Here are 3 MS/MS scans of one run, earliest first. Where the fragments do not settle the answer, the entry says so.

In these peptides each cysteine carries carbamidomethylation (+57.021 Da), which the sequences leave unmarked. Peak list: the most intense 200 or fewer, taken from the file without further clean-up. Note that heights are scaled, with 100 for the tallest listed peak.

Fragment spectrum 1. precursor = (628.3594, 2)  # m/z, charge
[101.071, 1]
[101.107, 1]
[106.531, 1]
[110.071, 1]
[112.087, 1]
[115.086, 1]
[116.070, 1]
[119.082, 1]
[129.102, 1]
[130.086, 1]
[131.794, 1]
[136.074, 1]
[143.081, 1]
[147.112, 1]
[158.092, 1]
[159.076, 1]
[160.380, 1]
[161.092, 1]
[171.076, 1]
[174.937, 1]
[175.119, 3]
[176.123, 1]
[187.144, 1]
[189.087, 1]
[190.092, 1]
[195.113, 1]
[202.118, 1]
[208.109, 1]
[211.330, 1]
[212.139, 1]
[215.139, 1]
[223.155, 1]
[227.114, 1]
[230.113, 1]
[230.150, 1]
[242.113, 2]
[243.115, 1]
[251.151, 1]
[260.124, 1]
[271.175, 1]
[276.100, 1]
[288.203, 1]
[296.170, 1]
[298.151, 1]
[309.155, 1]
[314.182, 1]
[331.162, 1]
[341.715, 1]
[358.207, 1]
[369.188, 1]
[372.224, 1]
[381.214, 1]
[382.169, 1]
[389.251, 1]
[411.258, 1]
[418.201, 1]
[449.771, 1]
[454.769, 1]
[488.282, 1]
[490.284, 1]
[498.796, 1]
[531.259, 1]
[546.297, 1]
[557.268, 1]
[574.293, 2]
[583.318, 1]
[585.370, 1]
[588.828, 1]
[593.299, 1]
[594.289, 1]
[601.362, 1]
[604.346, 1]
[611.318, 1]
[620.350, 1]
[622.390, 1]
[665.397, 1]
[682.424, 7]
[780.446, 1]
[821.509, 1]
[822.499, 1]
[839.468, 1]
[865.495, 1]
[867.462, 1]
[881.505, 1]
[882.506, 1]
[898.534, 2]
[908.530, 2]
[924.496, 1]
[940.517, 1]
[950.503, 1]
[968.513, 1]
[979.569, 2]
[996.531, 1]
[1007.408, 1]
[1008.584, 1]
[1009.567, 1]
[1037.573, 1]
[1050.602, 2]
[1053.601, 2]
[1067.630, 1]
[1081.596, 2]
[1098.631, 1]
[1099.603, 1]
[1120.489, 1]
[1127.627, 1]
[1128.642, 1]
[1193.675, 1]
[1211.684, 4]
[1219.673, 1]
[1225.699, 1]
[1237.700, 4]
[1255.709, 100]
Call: unidentified

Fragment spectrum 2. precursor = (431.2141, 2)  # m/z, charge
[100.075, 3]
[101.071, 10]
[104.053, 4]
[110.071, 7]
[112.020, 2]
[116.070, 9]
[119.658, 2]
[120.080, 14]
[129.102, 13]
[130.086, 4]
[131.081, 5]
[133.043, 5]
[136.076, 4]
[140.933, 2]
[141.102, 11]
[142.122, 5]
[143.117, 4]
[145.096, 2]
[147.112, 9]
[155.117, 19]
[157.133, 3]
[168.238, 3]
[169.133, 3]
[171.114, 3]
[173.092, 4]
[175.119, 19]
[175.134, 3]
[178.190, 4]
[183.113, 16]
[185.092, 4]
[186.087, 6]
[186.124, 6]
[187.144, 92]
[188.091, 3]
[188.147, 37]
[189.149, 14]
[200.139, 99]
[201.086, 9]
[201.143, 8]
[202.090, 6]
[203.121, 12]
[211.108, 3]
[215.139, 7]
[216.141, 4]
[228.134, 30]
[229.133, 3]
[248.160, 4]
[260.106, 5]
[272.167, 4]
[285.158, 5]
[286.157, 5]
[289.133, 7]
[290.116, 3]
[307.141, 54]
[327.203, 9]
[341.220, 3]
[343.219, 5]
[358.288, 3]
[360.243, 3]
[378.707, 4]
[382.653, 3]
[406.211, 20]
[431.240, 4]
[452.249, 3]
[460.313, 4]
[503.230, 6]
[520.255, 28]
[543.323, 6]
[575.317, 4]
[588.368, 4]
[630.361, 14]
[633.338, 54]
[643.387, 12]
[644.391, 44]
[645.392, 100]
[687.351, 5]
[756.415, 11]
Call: no peptide assigned

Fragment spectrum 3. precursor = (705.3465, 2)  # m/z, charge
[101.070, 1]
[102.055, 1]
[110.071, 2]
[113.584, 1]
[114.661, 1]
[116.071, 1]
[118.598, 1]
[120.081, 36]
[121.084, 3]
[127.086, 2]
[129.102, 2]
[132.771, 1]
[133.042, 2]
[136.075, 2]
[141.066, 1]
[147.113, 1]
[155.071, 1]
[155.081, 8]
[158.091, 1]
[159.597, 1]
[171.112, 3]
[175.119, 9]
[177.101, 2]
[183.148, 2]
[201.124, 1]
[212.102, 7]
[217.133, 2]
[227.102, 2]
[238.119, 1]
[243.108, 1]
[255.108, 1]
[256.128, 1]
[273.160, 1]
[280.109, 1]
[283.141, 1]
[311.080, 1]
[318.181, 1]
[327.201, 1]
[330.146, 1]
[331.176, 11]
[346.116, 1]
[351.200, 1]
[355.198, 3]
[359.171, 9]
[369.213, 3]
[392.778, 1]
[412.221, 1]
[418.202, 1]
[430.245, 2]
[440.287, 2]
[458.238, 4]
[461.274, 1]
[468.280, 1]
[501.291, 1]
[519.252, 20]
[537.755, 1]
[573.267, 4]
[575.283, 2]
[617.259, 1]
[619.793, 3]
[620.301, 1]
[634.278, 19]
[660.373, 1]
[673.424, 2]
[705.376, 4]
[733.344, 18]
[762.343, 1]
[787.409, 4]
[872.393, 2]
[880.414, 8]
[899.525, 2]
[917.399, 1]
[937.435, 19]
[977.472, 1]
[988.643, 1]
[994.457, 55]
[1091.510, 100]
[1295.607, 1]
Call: none found

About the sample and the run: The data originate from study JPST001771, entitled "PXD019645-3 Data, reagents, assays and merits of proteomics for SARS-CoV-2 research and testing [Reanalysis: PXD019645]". Protein cleavage by trypsin. The mass spectrometer was Orbitrap Fusion Lumos.